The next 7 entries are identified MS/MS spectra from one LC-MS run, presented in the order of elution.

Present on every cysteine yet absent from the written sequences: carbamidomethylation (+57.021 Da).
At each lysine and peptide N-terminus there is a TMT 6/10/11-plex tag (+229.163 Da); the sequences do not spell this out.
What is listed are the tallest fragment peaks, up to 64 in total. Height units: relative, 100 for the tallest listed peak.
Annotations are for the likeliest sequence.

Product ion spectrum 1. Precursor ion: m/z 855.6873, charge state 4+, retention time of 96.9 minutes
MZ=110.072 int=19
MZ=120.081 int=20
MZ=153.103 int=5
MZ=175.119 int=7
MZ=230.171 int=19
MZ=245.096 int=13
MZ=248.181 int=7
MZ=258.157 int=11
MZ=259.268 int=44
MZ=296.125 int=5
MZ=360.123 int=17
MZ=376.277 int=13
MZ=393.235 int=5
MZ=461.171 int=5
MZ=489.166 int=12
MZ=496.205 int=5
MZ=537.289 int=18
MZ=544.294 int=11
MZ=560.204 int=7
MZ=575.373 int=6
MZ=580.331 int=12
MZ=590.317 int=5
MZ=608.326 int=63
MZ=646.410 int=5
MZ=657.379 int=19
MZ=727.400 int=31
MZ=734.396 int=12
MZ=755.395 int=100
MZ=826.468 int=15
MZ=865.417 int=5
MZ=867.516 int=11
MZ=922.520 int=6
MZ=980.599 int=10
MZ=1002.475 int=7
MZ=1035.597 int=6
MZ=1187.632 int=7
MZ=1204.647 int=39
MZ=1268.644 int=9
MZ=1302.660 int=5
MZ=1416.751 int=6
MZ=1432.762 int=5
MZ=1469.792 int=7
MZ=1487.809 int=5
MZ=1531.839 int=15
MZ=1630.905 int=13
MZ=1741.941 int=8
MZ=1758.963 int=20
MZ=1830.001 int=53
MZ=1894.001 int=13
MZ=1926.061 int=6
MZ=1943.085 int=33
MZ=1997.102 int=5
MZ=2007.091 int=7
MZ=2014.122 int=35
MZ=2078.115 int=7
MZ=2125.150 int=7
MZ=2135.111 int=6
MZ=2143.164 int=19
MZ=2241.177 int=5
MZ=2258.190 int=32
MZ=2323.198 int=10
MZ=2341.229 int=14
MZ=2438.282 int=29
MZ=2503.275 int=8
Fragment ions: y_1 = 175.119 | y_16 = 1894.001 | y_17 = 2007.091 | y_18 = 2078.115 | b_1 = 393.235 | b_3 = 537.289 | b_4 = 608.326 | b_5 = 755.395 | y_2-CH4SO = 258.157 | y_6-CH4SO = 734.396 | y_12-CH4SO = 1432.762 | y_13-CH4SO = 1531.839 | y_14-CH4SO = 1630.905 | y_15-CH4SO = 1758.963 | y_16-CH4SO = 1830.001 | y_17-CH4SO = 1943.085 | y_18-CH4SO = 2014.122 | y_19-CH4SO = 2143.164 | y_20-CH4SO = 2258.190 | b_4-H2O = 590.317 | a_4 = 580.331 | a_5 = 727.400 | internal PM[+15.9949]D = 360.123 | internal PM[+15.9949]DE = 489.166 | internal PM[+15.9949]DEA = 560.204 | imm H = 110.072 | imm F = 120.081 | whole tag = 230.171
Shortlist:
* YGSAFVPM[+15.9949]DEALAQVVIDLSNRPHLEM[+15.9949]R: fairly confident, 90%
PTMs: oxidation on M8 and oxidation on M27
Error: -0.5 ppm
Protein's organism: Bacillus subtilis
Precursor neutral mass: 3418.720 Da
Order not shown by the fragments: G2-S3, V6-E10, A13-M27

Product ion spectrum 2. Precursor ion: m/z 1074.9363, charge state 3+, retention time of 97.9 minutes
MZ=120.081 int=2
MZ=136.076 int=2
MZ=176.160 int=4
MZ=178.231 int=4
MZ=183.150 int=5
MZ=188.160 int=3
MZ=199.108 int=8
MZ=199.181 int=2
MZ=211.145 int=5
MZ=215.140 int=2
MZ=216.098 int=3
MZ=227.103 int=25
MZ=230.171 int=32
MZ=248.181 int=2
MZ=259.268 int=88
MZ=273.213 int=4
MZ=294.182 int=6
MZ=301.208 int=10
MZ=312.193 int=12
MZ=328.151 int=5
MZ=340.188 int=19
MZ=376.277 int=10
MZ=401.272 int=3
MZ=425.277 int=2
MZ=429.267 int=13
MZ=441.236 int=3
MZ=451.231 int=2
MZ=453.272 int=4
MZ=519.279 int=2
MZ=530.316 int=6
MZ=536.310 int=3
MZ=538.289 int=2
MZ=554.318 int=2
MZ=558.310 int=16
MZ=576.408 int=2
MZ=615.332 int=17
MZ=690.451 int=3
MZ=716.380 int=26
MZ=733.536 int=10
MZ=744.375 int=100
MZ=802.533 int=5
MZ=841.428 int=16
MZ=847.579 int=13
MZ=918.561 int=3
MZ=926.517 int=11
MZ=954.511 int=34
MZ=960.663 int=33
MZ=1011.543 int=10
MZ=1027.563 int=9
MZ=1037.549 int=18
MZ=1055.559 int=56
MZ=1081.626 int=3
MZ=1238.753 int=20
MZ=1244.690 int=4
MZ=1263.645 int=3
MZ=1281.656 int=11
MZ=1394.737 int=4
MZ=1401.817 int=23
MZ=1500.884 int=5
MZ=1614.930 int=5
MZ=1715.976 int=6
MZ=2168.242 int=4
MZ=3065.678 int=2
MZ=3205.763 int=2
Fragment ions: y_1 = 376.277 | y_2 = 733.536 | y_3 = 847.579 | y_4 = 960.663 | y_6 = 1238.753 | y_7 = 1401.817 | y_8 = 1500.884 | y_9 = 1614.930 | y_10 = 1715.976 | y_14 = 2168.242 | b_1 = 301.208 | b_2 = 429.267 | b_3 = 558.310 | b_4 = 615.332 | b_5 = 744.375 | b_6 = 841.428 | b_7 = 954.511 | b_8 = 1055.559 | b_10 = 1281.656 | b_11 = 1394.737 | b_8-H2O = 1037.549 | b_10-H2O = 1263.645 | a_1 = 273.213 | a_2 = 401.272 | a_3 = 530.316 | a_5 = 716.380 | a_7 = 926.517 | a_8 = 1027.563 | internal PL-CO = 183.150 | internal TP = 199.108 | internal PL = 211.145 | internal LT = 215.140 | internal TN = 216.098 | internal EP = 227.103 | internal PLT-H2O = 294.182 | internal PLT = 312.193 | internal TPE = 328.151 | internal EPL = 340.188 | internal EPLT = 441.236 | internal PELL = 453.272 | internal PLTPE = 538.289 | internal PELLT = 554.318 | imm Y = 136.076 | whole tag = 230.171
Shortlist:
* AQEGEPLTPELLTNVYYDLNKK: confident, 99%
PTMs: only the fixed ones
Error: +2.4 ppm
Protein's organism: Bacillus subtilis
Precursor neutral mass: 3221.787 Da
Order not shown by the fragments: P9-E10, Y17-D18

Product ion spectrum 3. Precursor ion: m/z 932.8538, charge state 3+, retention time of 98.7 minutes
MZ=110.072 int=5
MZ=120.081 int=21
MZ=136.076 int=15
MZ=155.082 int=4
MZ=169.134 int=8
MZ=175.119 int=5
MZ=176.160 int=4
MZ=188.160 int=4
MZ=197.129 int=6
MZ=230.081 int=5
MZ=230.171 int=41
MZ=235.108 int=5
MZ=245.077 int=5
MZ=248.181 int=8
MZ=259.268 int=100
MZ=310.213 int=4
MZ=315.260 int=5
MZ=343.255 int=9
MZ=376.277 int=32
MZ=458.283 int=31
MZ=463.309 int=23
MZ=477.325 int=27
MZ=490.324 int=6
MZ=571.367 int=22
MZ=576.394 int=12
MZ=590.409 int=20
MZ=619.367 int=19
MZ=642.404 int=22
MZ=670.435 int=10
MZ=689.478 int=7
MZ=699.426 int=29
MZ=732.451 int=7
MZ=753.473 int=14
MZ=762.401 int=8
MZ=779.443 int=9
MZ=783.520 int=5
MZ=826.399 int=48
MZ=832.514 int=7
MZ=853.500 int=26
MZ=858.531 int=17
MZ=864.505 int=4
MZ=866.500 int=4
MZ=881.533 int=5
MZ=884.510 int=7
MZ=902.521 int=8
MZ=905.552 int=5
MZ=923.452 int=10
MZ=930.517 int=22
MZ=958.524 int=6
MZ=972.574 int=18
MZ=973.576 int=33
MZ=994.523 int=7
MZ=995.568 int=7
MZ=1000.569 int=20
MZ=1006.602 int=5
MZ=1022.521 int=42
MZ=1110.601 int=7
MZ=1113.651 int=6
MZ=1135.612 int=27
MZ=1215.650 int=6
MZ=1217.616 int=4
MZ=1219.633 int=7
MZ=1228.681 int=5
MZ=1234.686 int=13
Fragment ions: y_1 = 376.277 | y_2 = 463.309 | y_3 = 576.394 | y_4 = 689.478 | y_6 = 905.552 | y_7 = 1006.602 | b_5 = 826.399 | b_6 = 923.452 | b_7 = 1022.521 | b_8 = 1135.612 | b_5-CH4SO = 762.401 | b_7-CH4SO = 958.524 | a_7 = 994.523 | internal PVL = 310.213 | imm Y = 136.076 | whole tag = 230.171
Shortlist:
* YM[+15.9949]TGQPVLVGTVAVETSELISK: confident, 99%
PTMs: oxidation on M2
Error: -0.0 ppm
Protein's organism: Bacillus subtilis
Precursor neutral mass: 2795.540 Da
Order not shown by the fragments: Y1-Q5, V9-E15, S17-E18

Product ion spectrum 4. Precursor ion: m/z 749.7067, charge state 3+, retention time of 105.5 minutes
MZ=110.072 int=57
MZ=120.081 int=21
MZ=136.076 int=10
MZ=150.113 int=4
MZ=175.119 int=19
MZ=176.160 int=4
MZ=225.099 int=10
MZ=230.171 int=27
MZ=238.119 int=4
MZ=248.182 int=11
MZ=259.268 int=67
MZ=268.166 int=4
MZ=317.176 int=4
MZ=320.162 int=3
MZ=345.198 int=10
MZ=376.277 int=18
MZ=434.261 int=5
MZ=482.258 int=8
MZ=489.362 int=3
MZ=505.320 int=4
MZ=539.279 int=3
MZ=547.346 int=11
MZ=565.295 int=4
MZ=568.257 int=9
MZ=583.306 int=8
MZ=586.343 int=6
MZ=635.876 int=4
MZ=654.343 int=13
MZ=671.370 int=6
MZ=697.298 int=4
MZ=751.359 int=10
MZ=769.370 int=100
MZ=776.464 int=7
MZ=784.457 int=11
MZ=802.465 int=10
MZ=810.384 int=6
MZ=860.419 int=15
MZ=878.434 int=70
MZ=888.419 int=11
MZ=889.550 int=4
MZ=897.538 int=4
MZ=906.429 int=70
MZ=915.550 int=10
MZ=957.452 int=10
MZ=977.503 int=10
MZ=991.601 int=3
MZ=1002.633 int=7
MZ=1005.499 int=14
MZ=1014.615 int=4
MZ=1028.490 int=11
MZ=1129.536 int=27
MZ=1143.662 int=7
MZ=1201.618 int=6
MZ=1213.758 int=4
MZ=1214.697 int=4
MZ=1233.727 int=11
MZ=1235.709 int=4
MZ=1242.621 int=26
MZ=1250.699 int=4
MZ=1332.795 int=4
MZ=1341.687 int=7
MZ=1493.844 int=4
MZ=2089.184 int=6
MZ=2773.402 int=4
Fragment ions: y_1 = 175.119 | y_4 = 568.257 | y_5 = 697.298 | y_6 = 810.384 | y_7 = 957.452 | y_8 = 1028.490 | y_9 = 1129.536 | y_10 = 1242.621 | y_11 = 1341.687 | b_1 = 345.198 | b_2 = 482.258 | b_3 = 583.306 | b_4 = 654.343 | b_5 = 769.370 | b_6 = 906.429 | b_7 = 1005.499 | b_3-H2O = 565.295 | b_5-H2O = 751.359 | b_6-H2O = 888.419 | b_9-H2O = 1201.618 | a_6 = 878.434 | a_7 = 977.503 | internal TAF = 320.162 | imm H = 110.072 | imm F = 120.081 | whole tag = 230.171
Shortlist:
* DHTADHVITAFIEMFDR: confident, 99%
PTMs: only the fixed ones
Error: -0.5 ppm
Protein's organism: Bacillus subtilis
Precursor neutral mass: 2246.098 Da
Order not shown by the fragments: M14-D16

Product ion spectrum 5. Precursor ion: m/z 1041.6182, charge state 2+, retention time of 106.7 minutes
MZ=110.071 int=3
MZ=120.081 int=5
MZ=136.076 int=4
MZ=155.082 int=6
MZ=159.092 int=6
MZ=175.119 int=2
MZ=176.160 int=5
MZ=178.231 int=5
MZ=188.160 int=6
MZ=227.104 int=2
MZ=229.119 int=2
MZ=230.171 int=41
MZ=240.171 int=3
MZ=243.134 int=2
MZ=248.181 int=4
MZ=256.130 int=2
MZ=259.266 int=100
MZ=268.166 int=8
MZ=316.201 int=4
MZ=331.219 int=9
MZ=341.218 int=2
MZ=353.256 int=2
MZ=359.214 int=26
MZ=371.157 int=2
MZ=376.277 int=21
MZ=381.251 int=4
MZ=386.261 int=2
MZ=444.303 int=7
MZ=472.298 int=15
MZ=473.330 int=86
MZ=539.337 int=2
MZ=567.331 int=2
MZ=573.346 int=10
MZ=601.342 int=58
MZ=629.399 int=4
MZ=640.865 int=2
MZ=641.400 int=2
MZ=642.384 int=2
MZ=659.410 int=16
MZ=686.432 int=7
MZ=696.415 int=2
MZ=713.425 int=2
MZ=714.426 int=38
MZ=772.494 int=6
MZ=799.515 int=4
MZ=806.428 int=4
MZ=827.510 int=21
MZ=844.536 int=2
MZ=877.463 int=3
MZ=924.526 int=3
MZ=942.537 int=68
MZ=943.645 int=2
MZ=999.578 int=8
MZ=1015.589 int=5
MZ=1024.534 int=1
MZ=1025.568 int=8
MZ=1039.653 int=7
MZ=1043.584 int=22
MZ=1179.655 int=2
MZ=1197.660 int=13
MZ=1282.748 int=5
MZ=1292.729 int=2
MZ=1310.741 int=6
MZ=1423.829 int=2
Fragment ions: y_1 = 376.277 | y_2 = 473.330 | y_3 = 659.410 | y_4 = 772.494 | y_7 = 1039.653 | b_1 = 359.214 | b_2 = 472.298 | b_3 = 601.342 | b_4 = 714.426 | b_5 = 827.510 | b_6 = 942.537 | b_7 = 1043.584 | b_9 = 1197.660 | b_10 = 1310.741 | b_11 = 1423.829 | y_3-H2O = 641.400 | y_3-NH3 = 642.384 | b_4-H2O = 696.415 | b_6-H2O = 924.526 | b_7-H2O = 1025.568 | b_9-H2O = 1179.655 | b_10-H2O = 1292.729 | a_1 = 331.219 | a_2 = 444.303 | a_3 = 573.346 | a_4 = 686.432 | a_5 = 799.515 | a_7 = 1015.589 | a_10 = 1282.748 | internal PG = 155.082 | internal LD = 229.119 | internal LE = 243.134 | internal TPG = 256.130 | internal PGI = 268.166 | internal DTPG = 371.157 | internal PGIL = 381.251 | internal PGILW = 567.331 | imm W = 159.092 | whole tag = 230.171
Shortlist:
* ELELLDTPGILWPK: confident, 99%
PTMs: only the fixed ones
Error: +1.9 ppm
Protein's organism: Bacillus subtilis
Precursor neutral mass: 2081.222 Da
Order not shown by the fragments: P8-G9

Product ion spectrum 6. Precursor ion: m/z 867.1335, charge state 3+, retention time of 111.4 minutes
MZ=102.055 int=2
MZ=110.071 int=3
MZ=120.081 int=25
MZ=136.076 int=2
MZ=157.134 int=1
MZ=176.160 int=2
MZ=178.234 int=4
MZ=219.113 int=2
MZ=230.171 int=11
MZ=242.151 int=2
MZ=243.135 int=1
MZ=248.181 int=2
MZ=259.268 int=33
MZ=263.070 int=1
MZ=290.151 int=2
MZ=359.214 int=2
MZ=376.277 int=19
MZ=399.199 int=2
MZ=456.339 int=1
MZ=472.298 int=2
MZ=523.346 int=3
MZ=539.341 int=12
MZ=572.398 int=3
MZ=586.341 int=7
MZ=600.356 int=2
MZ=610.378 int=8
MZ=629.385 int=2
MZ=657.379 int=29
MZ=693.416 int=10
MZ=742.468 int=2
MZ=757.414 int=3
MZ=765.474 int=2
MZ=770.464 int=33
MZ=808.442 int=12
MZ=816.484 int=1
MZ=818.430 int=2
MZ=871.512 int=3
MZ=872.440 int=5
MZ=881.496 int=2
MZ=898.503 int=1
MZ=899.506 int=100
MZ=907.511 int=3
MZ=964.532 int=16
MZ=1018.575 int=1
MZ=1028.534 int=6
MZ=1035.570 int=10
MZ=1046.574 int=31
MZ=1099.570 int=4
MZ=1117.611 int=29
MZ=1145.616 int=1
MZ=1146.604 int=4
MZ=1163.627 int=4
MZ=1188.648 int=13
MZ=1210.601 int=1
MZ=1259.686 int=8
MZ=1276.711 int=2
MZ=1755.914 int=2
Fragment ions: y_1 = 376.277 | y_2 = 539.341 | y_3 = 610.378 | y_4 = 757.414 | y_5 = 872.440 | y_7 = 1028.534 | y_8 = 1099.570 | b_1 = 359.214 | b_2 = 472.298 | b_3 = 586.341 | b_4 = 657.379 | b_5 = 770.464 | b_6 = 899.506 | b_7 = 1046.574 | b_8 = 1117.611 | b_9 = 1188.648 | b_10 = 1259.686 | y_4-CH4SO = 693.416 | y_5-CH4SO = 808.442 | y_6-CH4SO = 907.511 | y_7-CH4SO = 964.532 | y_8-CH4SO = 1035.570 | y_9-CH4SO = 1163.627 | y_9-NH3 = 1210.601 | y_10-CH4SO = 1276.711 | b_6-H2O = 881.496 | a_4 = 629.385 | a_5 = 742.468 | a_6 = 871.512 | a_7 = 1018.575 | internal FA = 219.113 | internal LQ = 242.151 | internal LE = 243.135 | internal DM[+15.9949] = 263.070 | internal FAA = 290.151 | imm E = 102.055 | imm F = 120.081 | imm Y = 136.076 | whole tag = 230.171
Shortlist:
* EINALEFAAALQAGVDM[+15.9949]AYK: confident, 99%
PTMs: oxidation on M17
Error: +0.7 ppm
Protein's organism: Bacillus subtilis
Precursor neutral mass: 2598.379 Da
Order not shown by the fragments: L11-Q12, G14-V15

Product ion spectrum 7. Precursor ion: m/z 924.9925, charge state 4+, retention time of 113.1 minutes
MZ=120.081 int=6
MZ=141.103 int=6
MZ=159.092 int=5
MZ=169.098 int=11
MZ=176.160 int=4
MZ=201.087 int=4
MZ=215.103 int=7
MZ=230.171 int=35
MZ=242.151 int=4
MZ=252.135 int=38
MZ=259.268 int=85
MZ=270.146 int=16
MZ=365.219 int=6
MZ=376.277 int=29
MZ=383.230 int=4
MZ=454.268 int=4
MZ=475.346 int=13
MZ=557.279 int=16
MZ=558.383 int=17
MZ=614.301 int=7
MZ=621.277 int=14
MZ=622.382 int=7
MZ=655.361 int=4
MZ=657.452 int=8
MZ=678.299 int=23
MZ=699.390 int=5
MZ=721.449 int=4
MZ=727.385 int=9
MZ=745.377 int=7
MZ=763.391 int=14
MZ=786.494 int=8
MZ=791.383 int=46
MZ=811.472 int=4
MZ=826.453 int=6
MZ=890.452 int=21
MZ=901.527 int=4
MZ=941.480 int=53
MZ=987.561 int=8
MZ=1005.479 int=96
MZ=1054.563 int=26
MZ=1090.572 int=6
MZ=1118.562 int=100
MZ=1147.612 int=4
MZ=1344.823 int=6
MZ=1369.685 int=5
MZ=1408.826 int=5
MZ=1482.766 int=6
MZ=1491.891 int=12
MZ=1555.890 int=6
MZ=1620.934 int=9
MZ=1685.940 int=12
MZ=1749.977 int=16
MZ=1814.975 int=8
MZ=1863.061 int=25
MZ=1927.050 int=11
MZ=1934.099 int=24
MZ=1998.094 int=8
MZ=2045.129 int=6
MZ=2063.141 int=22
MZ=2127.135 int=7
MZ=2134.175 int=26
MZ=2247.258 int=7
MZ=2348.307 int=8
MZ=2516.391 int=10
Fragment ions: y_1 = 376.277 | y_2 = 475.346 | y_3 = 622.382 | y_4 = 721.449 | y_8 = 1408.826 | y_9 = 1555.890 | y_12 = 1927.050 | y_13 = 1998.094 | y_14 = 2127.135 | y_3-CH4SO = 558.383 | y_4-CH4SO = 657.452 | y_5-CH4SO = 786.494 | y_8-CH4SO = 1344.823 | y_9-CH4SO = 1491.891 | y_10-CH4SO = 1620.934 | y_11-CH4SO = 1749.977 | y_12-CH4SO = 1863.061 | y_13-CH4SO = 1934.099 | y_14-CH4SO = 2063.141 | y_15-CH4SO = 2134.175 | y_16-CH4SO = 2247.258 | y_16-NH3++ = 1147.612 | y_17-CH4SO = 2348.307 | y_19-CH4SO = 2516.391 | b_11-NH3 = 1369.685 | b_12-NH3 = 1482.766 | imm F = 120.081 | whole tag = 230.171
Shortlist:
* M[+15.9949]ENGIVDLPATLAEALEEFKSNEVM[+15.9949]VK: fairly confident, 90%
PTMs: oxidation on M1 and oxidation on M25
Error: -5.4 ppm
Protein's organism: Bacillus subtilis
Precursor neutral mass: 3695.941 Da
Order not shown by the fragments: M1-A13, L16-E18, K20-E23

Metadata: Sample organism: Bacillus subtilis PY79. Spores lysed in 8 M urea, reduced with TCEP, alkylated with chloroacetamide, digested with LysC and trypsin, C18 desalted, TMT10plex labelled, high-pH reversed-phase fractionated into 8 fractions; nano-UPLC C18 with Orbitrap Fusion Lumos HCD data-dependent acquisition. Sample conditions: strain: PY79; material: mature spores; extract: high pH reversed-phase peptide fraction; fraction: 5. Protease used: trypsin.